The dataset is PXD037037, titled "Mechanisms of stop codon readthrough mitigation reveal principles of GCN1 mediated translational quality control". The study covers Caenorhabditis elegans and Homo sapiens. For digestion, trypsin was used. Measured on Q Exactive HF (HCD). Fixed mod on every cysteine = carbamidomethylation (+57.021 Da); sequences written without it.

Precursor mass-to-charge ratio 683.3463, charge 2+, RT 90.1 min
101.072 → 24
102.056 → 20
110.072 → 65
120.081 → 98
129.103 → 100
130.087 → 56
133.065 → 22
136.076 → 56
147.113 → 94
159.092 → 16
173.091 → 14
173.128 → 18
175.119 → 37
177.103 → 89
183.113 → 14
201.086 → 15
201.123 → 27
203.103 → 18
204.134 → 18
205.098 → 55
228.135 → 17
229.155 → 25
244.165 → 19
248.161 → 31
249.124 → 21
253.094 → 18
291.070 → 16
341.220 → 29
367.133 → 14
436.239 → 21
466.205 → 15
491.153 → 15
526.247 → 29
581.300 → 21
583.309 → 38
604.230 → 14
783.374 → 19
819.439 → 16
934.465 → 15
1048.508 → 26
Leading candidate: GFLNDHVFSTTK
Confidence in the match: very strong, 99%
Modified residues: none
Error: +4.1 ppm
Intensity explained: 64%
Backbone bonds with an ion: 8 of 11
Source protein: Ubiquitin carboxyl-terminal hydrolase (usp-4, V6CJY2)
Position in protein: 662-673
Organism: Caenorhabditis elegans
Residues whose order the peaks leave open: G1-F2, H6-V7, S9-T10
Fragment matches:
147.113 y1
248.161 y2
436.239 y4
583.309 y5
819.439 y7
934.465 y8
1048.508 y9
581.300 y10^2+
205.098 b2
783.374 b7
129.103 y1-H2O
130.087 y1-NH3
177.103 a2
203.103 internal TT
228.135 internal LN
253.094 internal DH
466.205 internal NDHV
110.072 H immonium
120.081 F immonium